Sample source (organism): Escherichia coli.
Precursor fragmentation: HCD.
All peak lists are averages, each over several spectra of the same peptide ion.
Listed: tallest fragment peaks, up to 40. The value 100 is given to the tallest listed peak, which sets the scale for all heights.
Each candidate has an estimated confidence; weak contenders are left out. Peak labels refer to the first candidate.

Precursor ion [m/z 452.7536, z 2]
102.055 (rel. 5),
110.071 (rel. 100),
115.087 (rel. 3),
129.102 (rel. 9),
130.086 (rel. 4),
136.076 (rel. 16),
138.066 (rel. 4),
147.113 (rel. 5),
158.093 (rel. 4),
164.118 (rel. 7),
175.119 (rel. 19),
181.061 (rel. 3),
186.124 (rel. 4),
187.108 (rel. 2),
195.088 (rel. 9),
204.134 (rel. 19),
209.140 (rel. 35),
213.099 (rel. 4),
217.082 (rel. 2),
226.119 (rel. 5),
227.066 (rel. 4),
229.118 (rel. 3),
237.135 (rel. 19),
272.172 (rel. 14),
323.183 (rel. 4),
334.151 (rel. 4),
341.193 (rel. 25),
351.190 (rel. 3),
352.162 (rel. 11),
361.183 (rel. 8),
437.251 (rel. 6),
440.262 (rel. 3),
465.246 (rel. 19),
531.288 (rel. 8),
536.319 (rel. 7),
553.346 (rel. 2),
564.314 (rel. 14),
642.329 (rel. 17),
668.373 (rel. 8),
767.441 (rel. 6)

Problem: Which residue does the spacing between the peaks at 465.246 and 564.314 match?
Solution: Observed difference: 99.068. Matching residue: valine (V). Residue mass: 99.068.

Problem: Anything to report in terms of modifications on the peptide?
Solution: No, nothing to report.

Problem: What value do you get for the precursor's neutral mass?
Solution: M = (m/z − 1.00728) × 2 = 903.493 Da.

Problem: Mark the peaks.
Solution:
  147.113 y1 +K
  204.134 y2 +G
  341.193 y3 +H
  440.262 y4 +V
  553.346 y5 +L
  668.373 y6 +D
  767.441 y7 +V
  237.135 b2 +HV
  352.162 b3 +D
  465.246 b4 +L
  564.314 b5 +V
  351.190 b6^2+ +H
  129.102 y1-H2O
  130.086 y1-NH3
  186.124 y2-H2O
  187.108 y2-NH3
  323.183 y3-H2O
  536.319 y5-NH3
  334.151 b3-H2O
  209.140 a2
  437.251 a4
  195.088 int. HG
  229.118 int. DL
  110.071 imm H

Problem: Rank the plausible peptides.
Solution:
#1 HVDLVHGK (confidence 0.99)

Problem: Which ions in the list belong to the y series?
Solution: y1, y2, y3, y4, y5, y6 and y7.

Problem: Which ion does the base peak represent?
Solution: The ion imm H accounts for m/z 110.071: the immonium ion of histidine.

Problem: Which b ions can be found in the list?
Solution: b2, b3, b4, b5 and b6.

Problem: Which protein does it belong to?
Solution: 5-methyltetrahydropteroyltriglutamate--homocysteine methyltransferase (metE, P25665), residues 263 to 270.